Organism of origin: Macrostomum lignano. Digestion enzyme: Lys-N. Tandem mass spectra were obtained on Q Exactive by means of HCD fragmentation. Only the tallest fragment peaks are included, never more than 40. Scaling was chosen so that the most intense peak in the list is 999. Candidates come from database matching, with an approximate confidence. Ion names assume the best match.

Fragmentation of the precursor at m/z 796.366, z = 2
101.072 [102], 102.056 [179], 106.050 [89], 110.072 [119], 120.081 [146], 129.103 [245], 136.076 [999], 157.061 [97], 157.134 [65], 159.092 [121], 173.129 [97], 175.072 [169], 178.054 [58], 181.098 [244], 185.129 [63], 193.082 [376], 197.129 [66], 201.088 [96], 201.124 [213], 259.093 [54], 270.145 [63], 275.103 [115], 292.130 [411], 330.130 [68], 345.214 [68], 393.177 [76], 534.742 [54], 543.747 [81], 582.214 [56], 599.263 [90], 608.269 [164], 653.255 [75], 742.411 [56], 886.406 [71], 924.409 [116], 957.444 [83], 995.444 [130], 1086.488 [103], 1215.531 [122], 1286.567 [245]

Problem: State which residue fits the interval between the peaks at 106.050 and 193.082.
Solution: Difference 87.032, in line with serine (S) (residue mass 87.032).

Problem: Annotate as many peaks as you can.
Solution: 101.072: imm Q; 102.056: imm E; 106.050: y1; 110.072: imm H; 136.076: imm Y; 157.134: int. AL-CO; 173.129: int. LS-CO; 175.072: y2-H2O; 185.129: int. AL; 193.082: y2; 201.088: int. AE; 201.124: int. LS; 259.093: int. EE; 275.103: b2-NH3; 292.130: b2; 330.130: int. AEE; 393.177: b3; 534.742: b9-H2O 2+; 543.747: b9 2+; 599.263: b10-H2O 2+; 608.269: b10 2+; 886.406: b7; 957.444: b8; 1086.488: b9; 1215.531: b10; 1286.567: b11

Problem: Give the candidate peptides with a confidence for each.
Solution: YQTLQHDAEEALSS
Confidence: firm
Other contenders: none

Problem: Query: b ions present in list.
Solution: b2, b3, b7, b8, b9, b10 and b11.